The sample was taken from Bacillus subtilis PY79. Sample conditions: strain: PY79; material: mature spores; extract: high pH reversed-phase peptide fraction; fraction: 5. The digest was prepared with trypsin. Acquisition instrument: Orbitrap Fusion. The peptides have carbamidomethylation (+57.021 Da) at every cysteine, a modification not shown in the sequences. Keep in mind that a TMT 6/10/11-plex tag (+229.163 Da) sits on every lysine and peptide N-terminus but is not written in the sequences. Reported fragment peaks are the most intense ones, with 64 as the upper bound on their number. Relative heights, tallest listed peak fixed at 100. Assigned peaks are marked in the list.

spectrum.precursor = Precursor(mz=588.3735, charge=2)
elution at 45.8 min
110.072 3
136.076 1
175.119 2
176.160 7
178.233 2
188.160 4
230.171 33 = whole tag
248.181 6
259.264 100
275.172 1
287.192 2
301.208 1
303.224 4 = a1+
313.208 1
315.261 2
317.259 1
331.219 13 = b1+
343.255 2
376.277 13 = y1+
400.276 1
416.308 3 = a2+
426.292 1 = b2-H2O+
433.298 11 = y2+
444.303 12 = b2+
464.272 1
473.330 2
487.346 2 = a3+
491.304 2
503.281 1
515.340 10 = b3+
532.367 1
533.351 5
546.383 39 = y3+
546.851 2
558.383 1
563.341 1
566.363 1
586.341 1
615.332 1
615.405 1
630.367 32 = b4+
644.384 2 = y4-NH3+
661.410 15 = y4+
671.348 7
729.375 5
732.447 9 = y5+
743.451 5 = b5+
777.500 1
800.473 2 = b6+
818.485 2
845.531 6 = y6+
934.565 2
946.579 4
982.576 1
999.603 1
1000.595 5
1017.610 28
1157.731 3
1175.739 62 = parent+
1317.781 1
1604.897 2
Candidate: TLADLGK
Reliability: 0.99
Molecular formula: C47[13C]8H96N10[15N]2O15 | Calculated mass: 1174.7327 Da | Precursor mass error: -0.2 ppm | Explained intensity: 55% | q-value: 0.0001 | Protein match: AB hydrolase superfamily protein YisY (yisY, O06734) | Protein positions: 156-162 | Precursor neutral mass: 1174.732 Da | Residues whose order the peaks leave open: none